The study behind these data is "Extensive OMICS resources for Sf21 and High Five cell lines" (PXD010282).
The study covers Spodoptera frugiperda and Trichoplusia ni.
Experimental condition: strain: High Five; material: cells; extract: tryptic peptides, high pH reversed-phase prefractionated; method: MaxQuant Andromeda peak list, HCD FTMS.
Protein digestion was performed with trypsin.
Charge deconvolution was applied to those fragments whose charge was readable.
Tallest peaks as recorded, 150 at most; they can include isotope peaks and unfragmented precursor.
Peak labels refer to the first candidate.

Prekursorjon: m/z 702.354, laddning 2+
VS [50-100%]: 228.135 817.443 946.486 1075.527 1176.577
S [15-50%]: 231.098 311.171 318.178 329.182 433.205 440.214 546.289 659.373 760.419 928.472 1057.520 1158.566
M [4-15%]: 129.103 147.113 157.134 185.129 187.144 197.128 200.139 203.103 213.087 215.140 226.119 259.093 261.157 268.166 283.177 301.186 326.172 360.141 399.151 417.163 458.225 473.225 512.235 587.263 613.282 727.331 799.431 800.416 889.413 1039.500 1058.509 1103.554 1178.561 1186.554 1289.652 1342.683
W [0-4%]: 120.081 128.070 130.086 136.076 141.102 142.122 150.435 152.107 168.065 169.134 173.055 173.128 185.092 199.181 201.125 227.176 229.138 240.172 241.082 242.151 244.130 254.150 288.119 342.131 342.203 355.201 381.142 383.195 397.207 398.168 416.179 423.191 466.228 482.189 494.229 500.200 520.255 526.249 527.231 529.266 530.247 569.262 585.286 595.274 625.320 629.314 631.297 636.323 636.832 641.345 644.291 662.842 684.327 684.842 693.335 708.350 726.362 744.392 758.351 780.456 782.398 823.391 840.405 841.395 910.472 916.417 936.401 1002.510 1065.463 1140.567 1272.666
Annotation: 129.103 = y1-H2O | 130.086 = y1-NH3 | 147.113 = y1 | 173.055 = DG internal | 187.144 = LT-CO internal | 197.128 = LT-H2O internal | 199.181 = LL-CO internal | 200.139 = a2 | 203.103 = TE-CO internal | 213.087 = TE-H2O internal | 215.140 = LT internal | 227.176 = LL internal | 228.135 = b2 | 229.138 = b2 13C | 231.098 = TE internal | 241.082 = EE-H2O internal | 244.130 = y2-NH3 | 259.093 = EE internal | 261.157 = y2 | 288.119 = EGT internal | 301.186 = a3 | 311.171 = b3-H2O | 318.178 = y3 | 329.182 = b3 | 342.131 = TEE-H2O internal | 342.203 = LLD internal | 360.141 = TEE internal | 416.179 = y4-NH3 | 417.163 = TEEG internal | 433.205 = y4 | 440.214 = b4-H2O | 458.225 = b4 | 473.225 = LTEE internal | 529.266 = y5-NH3 | 546.289 = y5 | 569.262 = b5-H2O | 587.263 = b5 | 636.323 = y12-H2O 2+ | 644.291 = b6 | 659.373 = y6 | 727.331 = b7-H2O | 760.419 = y7 | 799.431 = y8-H2O | 800.416 = y8-NH3 | 817.443 = y8 | 840.405 = b8-H2O | 928.472 = y9-H2O | 946.486 = y9 | 1057.520 = y10-H2O | 1058.509 = y10-NH3 | 1075.527 = y10 | 1158.566 = y11-H2O | 1176.577 = y11 | 1289.652 = y12
Best match: (+43.01)-ALTEEGTLLDGNK
Confidence in the match: 85%
Alternative assignments: -
PTMs: carbamylation on the N-terminus | Theoretical neutral mass: 1402.6940 Da | Matched intensity: 83% | Bond coverage: 12 of 12 | Protein: Uncharacterized protein LOC113493678 isoform X1 (LOC113493678, A0A7E5VGM4) | Order not fixed by the main ion series: none